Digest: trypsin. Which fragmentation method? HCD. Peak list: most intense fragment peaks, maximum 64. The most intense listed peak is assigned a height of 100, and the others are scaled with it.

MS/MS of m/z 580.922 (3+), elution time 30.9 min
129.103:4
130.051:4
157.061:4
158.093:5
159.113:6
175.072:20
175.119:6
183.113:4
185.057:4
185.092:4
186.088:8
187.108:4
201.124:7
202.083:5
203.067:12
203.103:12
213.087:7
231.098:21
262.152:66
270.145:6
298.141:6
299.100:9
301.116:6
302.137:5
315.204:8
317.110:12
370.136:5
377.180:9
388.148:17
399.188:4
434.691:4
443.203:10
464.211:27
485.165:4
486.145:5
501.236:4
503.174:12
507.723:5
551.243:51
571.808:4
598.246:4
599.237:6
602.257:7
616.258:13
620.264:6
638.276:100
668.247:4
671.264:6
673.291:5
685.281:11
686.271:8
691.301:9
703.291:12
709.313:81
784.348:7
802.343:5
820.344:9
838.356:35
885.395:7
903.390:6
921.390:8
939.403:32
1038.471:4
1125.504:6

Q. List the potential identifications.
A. DSNADLSVTEASSSDSR
Reliability: 99%

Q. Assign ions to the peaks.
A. y1 = 175.12 | y2 = 262.15 | y3 = 377.18 | y4 = 464.21 | y5 = 551.24 | y6 = 638.28 | y7 = 709.31 | y8 = 838.36 | y9 = 939.40 | y10 = 1038.47 | y11 = 1125.50 | b2 = 203.07 | b3 = 317.11 | b4 = 388.15 | b5 = 503.17 | b6 = 616.26 | b7 = 703.29 | y1-NH3 = 158.09 | y6-H2O = 620.26 | y7-H2O = 691.30 | y8-H2O = 820.34 | y9-H2O = 921.39 | b2-H2O = 185.06 | b3-H2O = 299.10 | b4-H2O = 370.14 | b5-H2O = 485.17 | b5-NH3 = 486.15 | b6-H2O = 598.25 | b6-NH3 = 599.24 | b7-H2O = 685.28 | b7-NH3 = 686.27 | b8-H2O = 784.35 | b9-H2O = 885.40 | a2 = 175.07 | int SV-CO = 159.11 | int LS-H2O = 183.11 | int NA = 186.09 | int SV = 187.11 | int LS = 201.12 | int SN = 202.08 | int TE-CO = 203.10 | int TE-H2O = 213.09 | int TE = 231.10 | int NAD = 301.12 | int TEA = 302.14

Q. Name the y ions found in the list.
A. y1, y2, y3, y4, y5, y6, y7, y8, y9, y10 and y11.